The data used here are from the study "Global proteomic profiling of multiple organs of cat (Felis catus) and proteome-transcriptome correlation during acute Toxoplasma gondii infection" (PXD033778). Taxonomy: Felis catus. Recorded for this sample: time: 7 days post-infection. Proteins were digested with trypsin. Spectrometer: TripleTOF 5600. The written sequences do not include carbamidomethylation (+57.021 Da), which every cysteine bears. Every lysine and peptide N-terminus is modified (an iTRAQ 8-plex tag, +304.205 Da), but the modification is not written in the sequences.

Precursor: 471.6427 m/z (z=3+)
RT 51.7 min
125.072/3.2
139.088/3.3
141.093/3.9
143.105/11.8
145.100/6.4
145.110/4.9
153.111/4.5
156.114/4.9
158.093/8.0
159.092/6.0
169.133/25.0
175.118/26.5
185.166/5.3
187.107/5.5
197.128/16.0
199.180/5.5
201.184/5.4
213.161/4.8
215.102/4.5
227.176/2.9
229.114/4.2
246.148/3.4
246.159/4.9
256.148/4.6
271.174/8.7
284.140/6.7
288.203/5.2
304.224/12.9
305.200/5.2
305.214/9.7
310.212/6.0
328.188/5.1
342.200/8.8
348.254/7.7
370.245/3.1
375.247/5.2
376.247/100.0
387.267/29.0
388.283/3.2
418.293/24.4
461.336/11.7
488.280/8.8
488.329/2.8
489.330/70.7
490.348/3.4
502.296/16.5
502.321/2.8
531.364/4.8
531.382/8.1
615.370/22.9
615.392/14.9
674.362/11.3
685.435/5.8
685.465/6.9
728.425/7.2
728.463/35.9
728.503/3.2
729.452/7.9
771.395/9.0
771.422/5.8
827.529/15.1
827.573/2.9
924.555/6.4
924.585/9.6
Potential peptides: {"AIPVLLDVLR": "high, 99%"}
Modified residues: only the fixed ones | Error: -0.5 ppm | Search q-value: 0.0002 | Taxon: Felis catus | Observed mass: 1411.906 Da
Explained peaks: 158.09 y1-17, 169.13 internal PV-28, 175.12 y1, 185.17 internal VL-28, 187.11 internal DV-28, 197.13 internal PV, 199.18 internal LL-28, 213.16 internal VL, 215.10 internal DV, 227.18 internal LL, 271.17 y2-17, 288.20 y2, 305.21 cleaved tag, 310.21 internal IPV, 328.19 internal LDV, 342.20 internal LLD, 348.25 a1, 370.25 y3-17, 376.25 b1, 387.27 y3, 461.34 a2, 489.33 b2, 502.30 y4, 728.46 y6, 827.53 y7, 924.59 y8